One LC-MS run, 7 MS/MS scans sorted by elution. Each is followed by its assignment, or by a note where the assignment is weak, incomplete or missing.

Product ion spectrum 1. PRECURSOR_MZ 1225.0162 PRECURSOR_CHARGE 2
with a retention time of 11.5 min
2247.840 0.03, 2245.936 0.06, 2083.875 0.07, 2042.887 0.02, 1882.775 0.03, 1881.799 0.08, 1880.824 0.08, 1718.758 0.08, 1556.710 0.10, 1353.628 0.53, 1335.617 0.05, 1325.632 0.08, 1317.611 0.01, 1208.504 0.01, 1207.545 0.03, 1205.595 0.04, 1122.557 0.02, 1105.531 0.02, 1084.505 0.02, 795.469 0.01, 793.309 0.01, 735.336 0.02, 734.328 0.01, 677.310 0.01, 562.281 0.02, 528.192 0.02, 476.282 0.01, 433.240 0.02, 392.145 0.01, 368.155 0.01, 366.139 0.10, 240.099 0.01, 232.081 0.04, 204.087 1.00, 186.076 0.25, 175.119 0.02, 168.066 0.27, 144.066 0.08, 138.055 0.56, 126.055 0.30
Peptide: unassigned

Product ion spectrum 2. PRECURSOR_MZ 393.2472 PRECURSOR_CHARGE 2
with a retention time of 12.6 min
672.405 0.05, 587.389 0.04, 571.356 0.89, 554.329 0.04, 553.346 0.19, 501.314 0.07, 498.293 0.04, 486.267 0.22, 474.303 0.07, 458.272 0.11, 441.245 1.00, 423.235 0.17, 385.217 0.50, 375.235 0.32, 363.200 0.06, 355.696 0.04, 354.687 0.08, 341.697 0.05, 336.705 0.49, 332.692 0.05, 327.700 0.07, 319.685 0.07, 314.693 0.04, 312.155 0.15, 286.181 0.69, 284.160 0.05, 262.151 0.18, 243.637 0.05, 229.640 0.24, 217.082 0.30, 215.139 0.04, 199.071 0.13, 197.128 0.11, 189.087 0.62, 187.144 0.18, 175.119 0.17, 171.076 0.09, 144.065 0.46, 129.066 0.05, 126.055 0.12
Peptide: IPVTLSR
Est. probability: 65%
Runners-up: n/a
Peak labels:
* 175.119 = y1
* 262.151 = y2
* 375.235 = y3
* 672.405 = y6
* 336.705 = y6^2+
* 458.272 = y4-H2O
* 229.640 = y4-H2O^2+
* 327.700 = y6-H2O^2+

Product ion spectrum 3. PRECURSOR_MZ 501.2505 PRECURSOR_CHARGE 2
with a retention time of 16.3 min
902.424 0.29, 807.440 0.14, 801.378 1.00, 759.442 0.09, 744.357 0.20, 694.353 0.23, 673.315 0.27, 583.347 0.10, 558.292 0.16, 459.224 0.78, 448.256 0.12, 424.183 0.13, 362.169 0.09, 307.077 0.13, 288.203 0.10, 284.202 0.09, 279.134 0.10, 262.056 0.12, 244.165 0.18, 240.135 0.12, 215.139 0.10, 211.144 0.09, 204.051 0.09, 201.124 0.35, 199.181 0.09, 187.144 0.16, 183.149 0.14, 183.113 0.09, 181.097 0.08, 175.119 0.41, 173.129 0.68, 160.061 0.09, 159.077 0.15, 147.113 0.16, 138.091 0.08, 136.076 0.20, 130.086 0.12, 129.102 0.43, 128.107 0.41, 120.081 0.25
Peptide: none found

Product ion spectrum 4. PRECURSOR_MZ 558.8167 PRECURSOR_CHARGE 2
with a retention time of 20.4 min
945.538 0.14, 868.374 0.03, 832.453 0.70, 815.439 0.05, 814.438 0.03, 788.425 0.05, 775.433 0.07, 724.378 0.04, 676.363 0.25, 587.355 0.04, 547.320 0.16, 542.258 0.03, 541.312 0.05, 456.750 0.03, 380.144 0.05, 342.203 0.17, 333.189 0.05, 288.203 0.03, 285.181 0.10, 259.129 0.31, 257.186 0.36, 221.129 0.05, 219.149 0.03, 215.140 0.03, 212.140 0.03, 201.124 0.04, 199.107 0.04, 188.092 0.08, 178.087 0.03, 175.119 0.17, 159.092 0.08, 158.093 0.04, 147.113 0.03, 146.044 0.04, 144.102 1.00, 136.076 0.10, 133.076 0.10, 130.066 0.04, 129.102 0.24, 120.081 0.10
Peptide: unknown

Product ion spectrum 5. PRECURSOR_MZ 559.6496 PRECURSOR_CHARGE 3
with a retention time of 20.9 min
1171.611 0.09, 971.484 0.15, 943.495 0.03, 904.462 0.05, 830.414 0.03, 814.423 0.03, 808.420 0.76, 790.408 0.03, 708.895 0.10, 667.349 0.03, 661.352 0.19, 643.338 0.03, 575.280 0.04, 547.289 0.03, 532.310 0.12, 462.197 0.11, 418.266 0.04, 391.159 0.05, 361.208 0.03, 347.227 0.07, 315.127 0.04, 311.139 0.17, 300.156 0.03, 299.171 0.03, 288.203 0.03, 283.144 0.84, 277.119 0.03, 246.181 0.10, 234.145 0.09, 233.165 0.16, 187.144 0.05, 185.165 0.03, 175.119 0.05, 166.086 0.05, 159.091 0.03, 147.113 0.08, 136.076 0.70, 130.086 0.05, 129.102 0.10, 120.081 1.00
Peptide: FIPRENGIYLIDVK
Est. probability: 80%
Runners-up: n/a
Peak labels:
* 147.113 = y1
* 246.181 = y2
* 361.208 = y3
* 708.895 = y12^2+
* 814.423 = b7
* 129.102 = y1-H2O
* 130.086 = y1-NH3
* 233.165 = a2
* 667.349 = PRENGI internal
* 120.081 = immonium F
* 136.076 = immonium Y

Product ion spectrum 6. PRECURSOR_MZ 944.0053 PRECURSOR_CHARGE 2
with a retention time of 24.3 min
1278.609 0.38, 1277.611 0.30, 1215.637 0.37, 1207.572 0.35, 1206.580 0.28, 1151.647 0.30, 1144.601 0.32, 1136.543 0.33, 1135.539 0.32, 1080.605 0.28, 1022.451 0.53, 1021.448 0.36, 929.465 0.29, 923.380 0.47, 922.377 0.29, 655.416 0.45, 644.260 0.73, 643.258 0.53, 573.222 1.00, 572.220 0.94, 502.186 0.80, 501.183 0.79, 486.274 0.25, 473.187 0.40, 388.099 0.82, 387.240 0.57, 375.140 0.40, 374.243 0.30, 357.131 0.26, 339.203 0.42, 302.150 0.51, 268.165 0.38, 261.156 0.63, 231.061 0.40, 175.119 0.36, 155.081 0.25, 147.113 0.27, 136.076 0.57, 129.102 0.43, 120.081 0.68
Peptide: ANAKSTVAQVDTAVDQLR
Est. probability: 60%
Runners-up: n/a
Peak labels:
* 175.119 = y1
* 1144.601 = y10
* 1215.637 = y11

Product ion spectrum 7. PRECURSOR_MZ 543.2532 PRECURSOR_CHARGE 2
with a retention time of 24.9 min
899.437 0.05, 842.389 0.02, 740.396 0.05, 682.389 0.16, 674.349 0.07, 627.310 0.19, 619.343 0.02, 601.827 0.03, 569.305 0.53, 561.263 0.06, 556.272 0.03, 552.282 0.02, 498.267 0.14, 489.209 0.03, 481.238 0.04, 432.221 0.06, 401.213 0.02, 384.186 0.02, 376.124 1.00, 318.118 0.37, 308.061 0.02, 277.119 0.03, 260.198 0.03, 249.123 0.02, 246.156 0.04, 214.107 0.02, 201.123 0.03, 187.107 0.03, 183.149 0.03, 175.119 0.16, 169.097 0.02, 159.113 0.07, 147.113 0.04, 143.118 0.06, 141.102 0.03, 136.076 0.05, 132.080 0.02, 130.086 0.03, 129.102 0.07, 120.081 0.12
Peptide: unassigned

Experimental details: Sample species: Mus musculus. Immunoprecipitation-mass spectrometry with an anti-ASC antibody was used to find proteins that interact with ASC during NLRP3 inflammasome stimulation. Wild-type and Asc knockout mouse bone marrow-derived macrophages were stimulated with LPS and ATP. The knockout IP serves as the background control. Protein digestion was performed with trypsin. Acquisition: HCD on Q Exactive HF.